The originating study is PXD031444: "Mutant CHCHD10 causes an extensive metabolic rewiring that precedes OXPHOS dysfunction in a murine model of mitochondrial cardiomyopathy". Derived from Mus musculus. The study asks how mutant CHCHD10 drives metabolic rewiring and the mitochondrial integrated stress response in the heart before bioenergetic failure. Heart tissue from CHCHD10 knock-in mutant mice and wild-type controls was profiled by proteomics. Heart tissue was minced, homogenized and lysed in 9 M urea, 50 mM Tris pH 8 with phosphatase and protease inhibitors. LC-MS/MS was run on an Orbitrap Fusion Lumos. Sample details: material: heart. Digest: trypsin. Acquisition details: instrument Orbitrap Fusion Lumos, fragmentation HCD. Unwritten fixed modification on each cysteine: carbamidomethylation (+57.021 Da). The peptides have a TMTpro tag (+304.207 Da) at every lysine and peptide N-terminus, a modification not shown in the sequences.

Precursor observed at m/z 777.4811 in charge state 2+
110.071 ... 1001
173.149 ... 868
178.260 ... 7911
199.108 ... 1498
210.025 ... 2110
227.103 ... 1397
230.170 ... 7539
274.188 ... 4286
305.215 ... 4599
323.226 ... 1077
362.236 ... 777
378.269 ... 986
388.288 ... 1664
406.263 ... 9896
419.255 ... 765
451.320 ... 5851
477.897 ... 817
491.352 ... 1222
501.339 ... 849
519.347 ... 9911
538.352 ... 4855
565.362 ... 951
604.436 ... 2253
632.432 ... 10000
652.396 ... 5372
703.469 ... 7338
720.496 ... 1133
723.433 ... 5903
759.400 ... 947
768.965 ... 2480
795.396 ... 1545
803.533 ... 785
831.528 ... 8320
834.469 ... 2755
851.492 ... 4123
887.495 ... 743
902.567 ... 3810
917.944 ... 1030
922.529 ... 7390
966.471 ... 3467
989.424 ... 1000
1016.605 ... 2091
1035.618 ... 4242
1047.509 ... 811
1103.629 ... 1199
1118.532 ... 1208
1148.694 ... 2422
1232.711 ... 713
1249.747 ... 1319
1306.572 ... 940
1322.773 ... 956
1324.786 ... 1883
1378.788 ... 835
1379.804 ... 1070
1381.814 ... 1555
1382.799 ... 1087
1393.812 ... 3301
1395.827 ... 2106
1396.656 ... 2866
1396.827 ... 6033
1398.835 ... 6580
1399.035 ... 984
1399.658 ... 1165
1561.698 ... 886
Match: TLLAQANSK (99%)
PTMs: only the fixed ones | Chemical formula: C56[13C]14H122N14[15N]4O20 | Monoisotopic mass: 1552.9434 Da | Protein's organism: Mus musculus | Residues the ladder does not order: none
Ions assigned: 305.215 is cleaved tag | 378.269 is a1 | 406.263 is b1 | 451.320 is y1 | 491.352 is a2 | 501.339 is b2-H2O | 519.347 is b2 | 538.352 is y2 | 604.436 is a3 | 632.432 is b3 | 652.396 is y3 | 703.469 is b4 | 723.433 is y4 | 768.965 is p-NH3^2 | 803.533 is a5 | 831.528 is b5 | 834.469 is y5-NH3 | 851.492 is y5 | 902.567 is b6 | 922.529 is y6 | 1016.605 is b7 | 1035.618 is y7 | 1148.694 is y8